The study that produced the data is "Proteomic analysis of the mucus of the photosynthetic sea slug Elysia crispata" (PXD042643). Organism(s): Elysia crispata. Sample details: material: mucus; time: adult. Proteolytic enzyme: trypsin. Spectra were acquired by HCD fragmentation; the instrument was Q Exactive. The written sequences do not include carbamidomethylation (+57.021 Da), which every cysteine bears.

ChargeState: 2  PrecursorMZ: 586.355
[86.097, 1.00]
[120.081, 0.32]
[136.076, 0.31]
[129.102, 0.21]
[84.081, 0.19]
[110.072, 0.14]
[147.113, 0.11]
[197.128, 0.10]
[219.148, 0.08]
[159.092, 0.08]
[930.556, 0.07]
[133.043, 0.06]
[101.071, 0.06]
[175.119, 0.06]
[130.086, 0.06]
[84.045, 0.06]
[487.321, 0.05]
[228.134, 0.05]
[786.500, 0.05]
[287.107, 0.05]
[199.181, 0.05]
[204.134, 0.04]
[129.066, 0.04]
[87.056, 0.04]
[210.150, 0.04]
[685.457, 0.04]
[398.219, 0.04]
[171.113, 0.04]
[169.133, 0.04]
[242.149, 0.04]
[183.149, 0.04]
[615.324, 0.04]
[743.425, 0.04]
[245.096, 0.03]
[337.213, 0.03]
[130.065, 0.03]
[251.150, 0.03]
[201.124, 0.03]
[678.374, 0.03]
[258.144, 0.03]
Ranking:
1. GALGSTVVNLLK: 99%
Mods: none
Formula: C52H94N14O16
Calculated mass: 1170.6972 Da
Share of listed intensity explained: 52%
Cleavages seen: 6 of 11
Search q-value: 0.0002
From protein: Dihydropteridine reductase (RRG08_046772, A0AAE0ZV36)
Position in protein: 12-23
Species: Elysia crispata
Measured neutral mass: 1170.695 Da
Peaks accounted for: 84.081 immonium K-NH3, 86.097 immonium L/I, 87.056 immonium N, 101.071 a2, 129.066 b2, 129.102 y1-H2O, 130.086 y1-NH3, 147.113 y1, 242.149 b3, 258.144 LGS internal, 487.321 y4, 685.457 y6, 786.500 y7, 930.556 y9